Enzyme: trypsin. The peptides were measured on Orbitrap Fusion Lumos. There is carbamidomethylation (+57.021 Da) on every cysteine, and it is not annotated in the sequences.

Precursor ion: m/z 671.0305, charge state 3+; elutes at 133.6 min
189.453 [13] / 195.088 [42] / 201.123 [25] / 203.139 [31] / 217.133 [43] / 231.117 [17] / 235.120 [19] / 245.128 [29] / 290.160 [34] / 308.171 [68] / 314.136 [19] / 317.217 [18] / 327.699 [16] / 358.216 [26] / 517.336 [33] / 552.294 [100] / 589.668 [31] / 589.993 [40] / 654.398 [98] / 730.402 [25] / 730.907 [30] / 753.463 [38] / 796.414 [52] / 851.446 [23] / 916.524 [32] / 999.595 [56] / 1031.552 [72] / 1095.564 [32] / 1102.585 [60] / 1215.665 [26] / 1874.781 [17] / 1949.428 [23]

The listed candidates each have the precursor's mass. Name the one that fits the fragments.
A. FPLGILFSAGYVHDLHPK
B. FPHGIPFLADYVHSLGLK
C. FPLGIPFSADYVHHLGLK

B. Matched b and y ions: 2 for A, 14 for B and 3 for C.

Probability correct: 99%
Marked peaks: {"552.294": "b5", "654.398": "y6", "1031.552": "y9", "308.171": "int HGI", "1102.585": "y10", "796.414": "b7", "217.133": "a2", "195.088": "int HG", "753.463": "y7", "517.336": "y5", "1095.564": "b10", "916.524": "y8", "730.907": "y13^2+ iso1", "245.128": "b2", "1215.665": "y11", "201.123": "int SL", "730.402": "y13^2+", "235.120": "int PH", "317.217": "y3", "327.699": "y6^2+"}